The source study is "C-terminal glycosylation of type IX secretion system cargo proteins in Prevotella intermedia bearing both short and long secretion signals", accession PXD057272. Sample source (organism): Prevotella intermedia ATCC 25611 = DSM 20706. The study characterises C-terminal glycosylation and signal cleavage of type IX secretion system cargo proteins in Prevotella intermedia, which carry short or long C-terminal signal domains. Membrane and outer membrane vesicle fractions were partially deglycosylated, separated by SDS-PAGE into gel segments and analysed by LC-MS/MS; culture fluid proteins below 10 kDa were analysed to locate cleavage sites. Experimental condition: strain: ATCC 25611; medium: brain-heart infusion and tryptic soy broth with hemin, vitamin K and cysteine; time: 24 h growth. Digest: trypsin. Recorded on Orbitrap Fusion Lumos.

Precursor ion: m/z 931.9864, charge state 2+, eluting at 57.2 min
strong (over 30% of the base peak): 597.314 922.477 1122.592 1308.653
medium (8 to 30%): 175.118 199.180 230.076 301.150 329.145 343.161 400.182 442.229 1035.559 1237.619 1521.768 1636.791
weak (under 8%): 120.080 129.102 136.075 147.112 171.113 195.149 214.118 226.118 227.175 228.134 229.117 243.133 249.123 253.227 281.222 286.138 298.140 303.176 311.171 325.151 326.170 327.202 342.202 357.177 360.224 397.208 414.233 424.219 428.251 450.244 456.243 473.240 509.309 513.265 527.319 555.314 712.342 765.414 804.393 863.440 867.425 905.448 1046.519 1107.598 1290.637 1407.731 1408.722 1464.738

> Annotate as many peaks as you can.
[(175.118, "y1"), (303.176, "y2"), (450.244, "y3"), (597.314, "y4"), (712.342, "y5"), (922.477, "y7"), (1035.559, "y8"), (1122.592, "y9"), (1237.619, "y10"), (1308.653, "y11"), (1407.731, "y12"), (1464.738, "y13"), (1521.768, "y14"), (1636.791, "y15"), (227.175, "b2"), (342.202, "b3"), (456.243, "b5"), (555.314, "b6"), (905.448, "y7-NH3"), (1290.637, "y11-H2O"), (199.180, "a2"), (428.251, "a5"), (527.319, "a6"), (171.113, "internal VA"), (214.118, "internal GGV"), (228.134, "internal GVA"), (229.117, "internal LD"), (230.076, "internal DGG"), (286.138, "internal LDG"), (326.170, "internal PLD"), (329.145, "internal DGGV"), (343.161, "internal LDGG"), (473.240, "internal PLDF"), (120.080, "immonium F")]

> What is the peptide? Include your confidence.
* LLDGGVADSIPLDFFQR (confidence 99%)
Probably mixed in: FEGNKDLIEIIGEEVDKVYLENVK (3+), giving y1 147.112, y3 360.224, y6 765.414, b9 1046.519, y9 1107.598